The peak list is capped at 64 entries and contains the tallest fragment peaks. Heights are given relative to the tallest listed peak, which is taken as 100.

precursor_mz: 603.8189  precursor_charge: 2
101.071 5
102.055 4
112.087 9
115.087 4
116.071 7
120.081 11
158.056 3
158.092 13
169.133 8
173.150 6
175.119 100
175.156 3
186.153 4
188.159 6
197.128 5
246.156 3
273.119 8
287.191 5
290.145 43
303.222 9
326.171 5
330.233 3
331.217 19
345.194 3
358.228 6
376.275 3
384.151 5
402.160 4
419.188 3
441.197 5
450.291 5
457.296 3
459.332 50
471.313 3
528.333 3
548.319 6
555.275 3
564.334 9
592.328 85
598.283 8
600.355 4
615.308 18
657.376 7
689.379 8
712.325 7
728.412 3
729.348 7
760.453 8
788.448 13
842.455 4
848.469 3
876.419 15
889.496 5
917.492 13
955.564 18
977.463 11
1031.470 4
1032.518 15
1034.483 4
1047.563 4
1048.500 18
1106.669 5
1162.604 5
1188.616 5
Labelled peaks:
175.119,y1 +R
290.145,y2 +D
419.188,y3 +E
615.308,y5 +PV
729.348,y6 +N
876.419,y7 +F
331.217,b1 +[TMT6plex]-T
592.328,b3 +FN
689.379,b4 +P
788.448,b5 +V
917.492,b6 +E
1032.518,b7 +D
158.092,y1-NH3
273.119,y2-NH3
402.160,y3-NH3
598.283,y5-NH3
712.325,y6-NH3
303.222,a1
450.291,a2
564.334,a3
760.453,a5
889.496,a6
169.133,int. PV-CO
197.128,int. PV
326.171,int. PVE
441.197,int. PVED
102.055,imm E
112.087,imm R-NH3
120.081,imm F
Best hit: [TMT6plex]-TFNPVEDR (secure)
Mods: a TMT 6/10/11-plex tag on the N-terminus
Chemical formula: C50[13C]4H84N13[15N]O17
Calculated mass: 1205.6243 Da
Intensity explained: 67%
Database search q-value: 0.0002
Precursor neutral mass: 1205.623 Da
Residues the ladder does not order: none

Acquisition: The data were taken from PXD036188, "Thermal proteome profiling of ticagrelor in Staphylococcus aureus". The sample derives from Staphylococcus aureus. Sample details: tmt mix: ticagrelor doses and temperatures (2D thermal proteome profiling). The peptides come from proteins digested with trypsin. Tandem mass spectra were obtained on Q Exactive.